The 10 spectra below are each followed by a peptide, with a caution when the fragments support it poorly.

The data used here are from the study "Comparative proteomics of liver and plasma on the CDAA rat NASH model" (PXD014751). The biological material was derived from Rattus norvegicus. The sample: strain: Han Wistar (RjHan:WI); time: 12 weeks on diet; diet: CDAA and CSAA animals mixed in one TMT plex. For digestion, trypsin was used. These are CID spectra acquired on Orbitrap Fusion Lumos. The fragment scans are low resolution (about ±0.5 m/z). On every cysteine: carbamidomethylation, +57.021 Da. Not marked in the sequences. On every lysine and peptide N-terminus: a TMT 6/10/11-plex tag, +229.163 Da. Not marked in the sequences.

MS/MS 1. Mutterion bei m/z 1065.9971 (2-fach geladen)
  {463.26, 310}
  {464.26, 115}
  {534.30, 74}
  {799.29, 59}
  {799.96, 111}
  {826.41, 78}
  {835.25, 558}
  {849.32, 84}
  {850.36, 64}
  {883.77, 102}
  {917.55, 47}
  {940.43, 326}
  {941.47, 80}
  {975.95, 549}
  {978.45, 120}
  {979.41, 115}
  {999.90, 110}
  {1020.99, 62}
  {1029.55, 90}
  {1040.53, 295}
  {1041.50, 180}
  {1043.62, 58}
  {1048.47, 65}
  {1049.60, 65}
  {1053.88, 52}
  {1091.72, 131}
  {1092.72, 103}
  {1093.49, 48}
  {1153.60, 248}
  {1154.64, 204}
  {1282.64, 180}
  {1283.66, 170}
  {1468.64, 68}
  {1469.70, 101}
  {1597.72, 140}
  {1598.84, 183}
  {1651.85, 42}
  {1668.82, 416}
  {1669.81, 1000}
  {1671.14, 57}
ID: DFCGTMVIEGEEAPIAY
Conf.: 0.90
Mass error: -2.6 ppm; Backbone bonds with an ion: 7 of 16; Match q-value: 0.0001; Order not shown by the fragments: D1-M6, G10-E11, P14-Y17
Annotated peaks: 463.26 y4; 534.30 y5; 849.32 y8; 941.47 b6; 978.45 y9; 1040.53 b7; 1041.50 b7 iso1; 1091.72 y10; 1092.72 y10 iso1; 1153.60 b8; 1154.64 b8 iso1; 1282.64 b9; 1283.66 b9 iso1; 1468.64 b11; 1597.72 b12; 1651.85 b13-NH3; 1668.82 b13

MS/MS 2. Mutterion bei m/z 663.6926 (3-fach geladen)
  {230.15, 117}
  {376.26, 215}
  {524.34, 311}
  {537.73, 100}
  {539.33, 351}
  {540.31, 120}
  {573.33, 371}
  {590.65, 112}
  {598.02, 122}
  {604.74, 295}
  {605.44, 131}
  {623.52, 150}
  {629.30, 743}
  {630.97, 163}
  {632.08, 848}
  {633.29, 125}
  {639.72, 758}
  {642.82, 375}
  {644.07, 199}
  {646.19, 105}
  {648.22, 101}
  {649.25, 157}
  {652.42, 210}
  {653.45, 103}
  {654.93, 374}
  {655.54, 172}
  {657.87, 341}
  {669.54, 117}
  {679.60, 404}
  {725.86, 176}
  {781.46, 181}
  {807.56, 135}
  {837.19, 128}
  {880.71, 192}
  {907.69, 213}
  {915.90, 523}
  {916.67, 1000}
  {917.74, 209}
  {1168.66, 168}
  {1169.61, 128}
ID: SVTDRGSFEEIYK
Conf.: 0.99
Mass error: -3.1 ppm; Backbone bonds with an ion: 6 of 12; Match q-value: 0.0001; Order not shown by the fragments: V2-D4, R5-E9
Annotated peaks: 376.26 y1; 539.33 y2; 604.74 b9++; 652.42 y3; 653.45 y3 iso1; 657.87 precursor-H2O+++; 669.54 b10++; 679.60 y9++; 725.86 b11++; 781.46 y4; 807.56 b12++; 837.19 y12++

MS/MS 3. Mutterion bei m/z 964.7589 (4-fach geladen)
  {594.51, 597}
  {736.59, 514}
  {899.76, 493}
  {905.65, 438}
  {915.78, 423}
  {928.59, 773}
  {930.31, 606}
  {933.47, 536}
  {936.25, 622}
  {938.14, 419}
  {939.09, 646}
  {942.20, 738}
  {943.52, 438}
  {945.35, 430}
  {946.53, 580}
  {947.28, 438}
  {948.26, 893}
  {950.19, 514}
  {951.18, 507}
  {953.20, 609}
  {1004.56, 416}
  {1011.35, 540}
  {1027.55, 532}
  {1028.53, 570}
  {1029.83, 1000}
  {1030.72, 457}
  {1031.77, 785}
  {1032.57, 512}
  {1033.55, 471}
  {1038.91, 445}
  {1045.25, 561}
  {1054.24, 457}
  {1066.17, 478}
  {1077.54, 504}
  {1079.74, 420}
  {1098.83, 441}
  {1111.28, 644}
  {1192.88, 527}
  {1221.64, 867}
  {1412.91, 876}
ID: YLLPVLVLCLGYYYSTN(+0.98)EEFRPEMLQGK selected as M+1
Conf.: 0.25
Also possible: YLLPVLVLCLGYYYSTNEEFRPEMLQ(+0.98)GK selected as M+1, probability 0.10
Annotated peaks (top candidate): 928.59 b6; 1027.55 b7; 1029.83 y15++; 1031.77 y7; 1079.74 y25+++; 1192.88 y17++; 1221.64 y18++; 1412.91 b21++

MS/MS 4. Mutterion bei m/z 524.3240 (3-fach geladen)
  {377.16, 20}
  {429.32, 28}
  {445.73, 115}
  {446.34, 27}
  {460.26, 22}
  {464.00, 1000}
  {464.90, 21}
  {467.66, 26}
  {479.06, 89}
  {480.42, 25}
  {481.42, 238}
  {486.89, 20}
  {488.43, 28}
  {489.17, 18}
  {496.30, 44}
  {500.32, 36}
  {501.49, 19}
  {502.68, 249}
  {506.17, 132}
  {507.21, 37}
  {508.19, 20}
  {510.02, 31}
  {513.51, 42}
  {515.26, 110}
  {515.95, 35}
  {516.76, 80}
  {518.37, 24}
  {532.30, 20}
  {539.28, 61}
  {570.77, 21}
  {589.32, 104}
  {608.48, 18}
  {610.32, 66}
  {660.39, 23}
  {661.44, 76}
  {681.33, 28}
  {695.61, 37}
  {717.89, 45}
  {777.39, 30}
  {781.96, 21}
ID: AILSYLAAKY
Conf.: 0.85
Mass error: -2.2 ppm; Backbone bonds with an ion: 5 of 9; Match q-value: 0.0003; Order not shown by the fragments: A1-S4, K9-Y10
Annotated peaks: 445.73 b6++; 479.06 y6++; 481.42 b7++; 539.28 y2; 610.32 y3; 681.33 y4; 777.39 b5

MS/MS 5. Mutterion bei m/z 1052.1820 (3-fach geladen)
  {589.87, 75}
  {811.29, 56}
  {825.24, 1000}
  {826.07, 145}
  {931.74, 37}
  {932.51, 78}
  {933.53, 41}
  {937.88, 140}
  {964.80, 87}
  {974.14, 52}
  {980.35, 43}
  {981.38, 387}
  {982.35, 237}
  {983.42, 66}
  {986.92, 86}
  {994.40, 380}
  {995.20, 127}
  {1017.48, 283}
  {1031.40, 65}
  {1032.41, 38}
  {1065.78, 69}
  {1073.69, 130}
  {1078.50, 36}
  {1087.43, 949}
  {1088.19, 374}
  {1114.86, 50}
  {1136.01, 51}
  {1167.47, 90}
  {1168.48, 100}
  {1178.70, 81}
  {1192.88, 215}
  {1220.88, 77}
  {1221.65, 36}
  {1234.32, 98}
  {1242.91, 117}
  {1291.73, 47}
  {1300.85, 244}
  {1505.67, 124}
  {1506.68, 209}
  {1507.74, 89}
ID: YETHGDVFIKPQLWPLTDCCES selected as M+1
Conf.: 0.50
Also possible: YETHGDVFIKPQ(+0.98)LWPLTDCCES, probability 0.35
Deamidation and a 13C precursor both add about 1 Da.
Annotated peaks (top candidate): 589.87 b8++; 825.24 b10++; 932.51 b6; 933.53 b6 iso1; 937.88 b12++; 981.38 y8; 982.35 y8 iso1; 994.40 b13++; 1031.40 b7; 1032.41 b7 iso1; 1087.43 b14++; 1167.47 y9; 1178.70 b8; 1242.91 b17++; 1291.73 b9; 1505.67 y12

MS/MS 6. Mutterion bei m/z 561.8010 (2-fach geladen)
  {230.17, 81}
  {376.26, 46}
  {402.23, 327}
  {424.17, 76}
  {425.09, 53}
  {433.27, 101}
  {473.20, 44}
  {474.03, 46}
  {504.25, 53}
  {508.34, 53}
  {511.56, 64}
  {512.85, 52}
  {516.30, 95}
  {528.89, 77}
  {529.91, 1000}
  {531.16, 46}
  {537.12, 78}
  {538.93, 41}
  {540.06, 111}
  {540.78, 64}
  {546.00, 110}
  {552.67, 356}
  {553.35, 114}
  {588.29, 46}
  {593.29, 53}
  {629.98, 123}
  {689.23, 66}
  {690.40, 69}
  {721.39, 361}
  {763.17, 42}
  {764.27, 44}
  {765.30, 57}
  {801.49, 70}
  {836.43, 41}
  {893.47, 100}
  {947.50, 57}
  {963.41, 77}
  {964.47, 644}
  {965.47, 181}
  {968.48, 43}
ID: GDGACGK
Conf.: 0.95
Mass error: -2.7 ppm; Backbone bonds with an ion: 5 of 6; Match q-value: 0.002; Order not shown by the fragments: G3-A4
Annotated peaks: 376.26 y1; 402.23 b2; 433.27 y2; 552.67 precursor-H2O++; 593.29 y3; 690.40 b5; 721.39 y5; 836.43 y6

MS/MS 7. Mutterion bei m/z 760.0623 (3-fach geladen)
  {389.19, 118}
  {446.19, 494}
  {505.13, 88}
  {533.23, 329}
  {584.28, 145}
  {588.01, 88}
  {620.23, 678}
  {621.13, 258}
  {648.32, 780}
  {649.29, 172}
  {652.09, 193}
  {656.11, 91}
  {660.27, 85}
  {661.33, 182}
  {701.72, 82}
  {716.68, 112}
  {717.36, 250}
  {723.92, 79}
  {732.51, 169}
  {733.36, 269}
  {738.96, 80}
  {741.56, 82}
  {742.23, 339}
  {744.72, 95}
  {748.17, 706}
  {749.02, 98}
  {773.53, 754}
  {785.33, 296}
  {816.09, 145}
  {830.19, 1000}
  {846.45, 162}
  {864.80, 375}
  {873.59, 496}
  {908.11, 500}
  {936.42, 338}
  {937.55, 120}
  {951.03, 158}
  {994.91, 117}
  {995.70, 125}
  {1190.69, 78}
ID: TGFIPDTNDLELLSSGVDR
Conf.: 0.90
Mass error: -1.8 ppm; Backbone bonds with an ion: 9 of 18; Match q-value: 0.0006; Order not shown by the fragments: T1-I4, P5-D9, L10-E11, D18-R19
Annotated peaks: 389.19 y3; 446.19 y4; 533.23 y5; 620.23 y6; 621.13 y6 iso1; 648.32 b4; 649.29 b4 iso1; 716.68 b11++; 733.36 y7; 773.53 b12++; 816.09 y15++; 830.19 b13++; 846.45 y8; 873.59 b14++; 908.11 b15-H2O++; 936.42 b16-H2O++; 994.91 b17++; 1190.69 b9

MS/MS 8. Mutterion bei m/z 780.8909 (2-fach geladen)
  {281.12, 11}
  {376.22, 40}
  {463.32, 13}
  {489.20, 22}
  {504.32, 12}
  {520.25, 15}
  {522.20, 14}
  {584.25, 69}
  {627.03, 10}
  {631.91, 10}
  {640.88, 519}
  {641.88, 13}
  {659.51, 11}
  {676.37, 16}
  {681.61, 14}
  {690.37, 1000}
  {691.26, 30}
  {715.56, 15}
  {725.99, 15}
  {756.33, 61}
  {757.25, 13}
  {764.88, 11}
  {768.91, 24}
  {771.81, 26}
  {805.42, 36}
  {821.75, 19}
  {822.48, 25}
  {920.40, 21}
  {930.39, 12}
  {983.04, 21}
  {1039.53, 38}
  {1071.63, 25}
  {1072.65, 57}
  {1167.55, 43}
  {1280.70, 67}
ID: TFYDPGEQIVY
Conf.: 0.99
Mass error: -2.4 ppm; Backbone bonds with an ion: 5 of 10; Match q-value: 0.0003; Order not shown by the fragments: T1-Y3, P5-E7, V10-Y11
Annotated peaks: 281.12 y2; 376.22 y3-H2O; 504.32 y4-H2O; 690.37 y6-H2O; 756.33 b4; 757.25 b4 iso1; 771.81 precursor-H2O++; 805.42 y7; 920.40 y8; 1039.53 b7; 1167.55 b8; 1280.70 b9

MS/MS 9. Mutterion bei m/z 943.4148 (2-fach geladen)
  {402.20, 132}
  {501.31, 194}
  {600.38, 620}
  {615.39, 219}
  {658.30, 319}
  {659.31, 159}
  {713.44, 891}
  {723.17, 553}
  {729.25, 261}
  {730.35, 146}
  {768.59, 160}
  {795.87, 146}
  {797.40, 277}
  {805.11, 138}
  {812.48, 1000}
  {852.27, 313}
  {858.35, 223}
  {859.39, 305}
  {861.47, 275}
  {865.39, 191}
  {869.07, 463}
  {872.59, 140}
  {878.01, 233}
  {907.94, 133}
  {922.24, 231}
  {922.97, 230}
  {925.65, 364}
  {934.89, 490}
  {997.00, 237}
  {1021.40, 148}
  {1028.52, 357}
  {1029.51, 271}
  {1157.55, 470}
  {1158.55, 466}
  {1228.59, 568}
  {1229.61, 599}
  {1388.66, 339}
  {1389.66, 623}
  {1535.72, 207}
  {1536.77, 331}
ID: FGSSQEYEACFGQF
Conf.: 0.90
Mass error: -2.2 ppm; Backbone bonds with an ion: 6 of 13; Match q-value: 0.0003; Order not shown by the fragments: F1-E6, G12-F14
Annotated peaks: 658.30 y5; 659.31 y5 iso1; 729.25 y6; 730.35 y6 iso1; 858.35 y7; 865.39 b6; 934.89 precursor-H2O++; 1021.40 y8; 1028.52 b7; 1029.51 b7 iso1; 1157.55 b8; 1228.59 b9; 1388.66 b10; 1535.72 b11

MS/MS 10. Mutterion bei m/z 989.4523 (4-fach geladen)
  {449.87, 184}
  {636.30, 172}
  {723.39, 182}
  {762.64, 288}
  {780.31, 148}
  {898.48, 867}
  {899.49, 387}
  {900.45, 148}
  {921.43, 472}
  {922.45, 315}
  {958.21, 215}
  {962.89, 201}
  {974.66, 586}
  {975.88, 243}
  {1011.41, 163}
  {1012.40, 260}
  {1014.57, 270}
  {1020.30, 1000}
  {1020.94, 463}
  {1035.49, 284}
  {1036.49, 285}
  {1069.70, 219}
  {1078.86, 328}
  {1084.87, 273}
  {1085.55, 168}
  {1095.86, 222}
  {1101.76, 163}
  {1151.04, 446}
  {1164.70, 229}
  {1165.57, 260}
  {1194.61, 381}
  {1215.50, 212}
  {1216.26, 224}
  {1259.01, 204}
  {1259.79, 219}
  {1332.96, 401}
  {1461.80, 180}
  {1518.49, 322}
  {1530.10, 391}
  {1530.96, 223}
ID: DDNPNLPPFQRPEAEAM(+15.99)CTSFQENPTSFLGHY
Conf.: 0.90
Mass error: -0.7 ppm; Backbone bonds with an ion: 10 of 31; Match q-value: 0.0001; Order not shown by the fragments: D1-P4, N5-L6, P7-R11, P12-A16, C18-T19, S20-E23, P25-T26, F28-Y32
Annotated peaks: 449.87 b6++; 636.30 y5; 723.39 y6; 762.64 b11++; 898.48 b6; 899.49 b6 iso1; 921.43 y8; 922.45 y8 iso1; 1011.41 b16++; 1035.49 y9; 1084.87 b17++; 1095.86 y28+++; 1164.70 b18++ or y10; 1215.50 b19++; 1259.01 b20++ or b31+++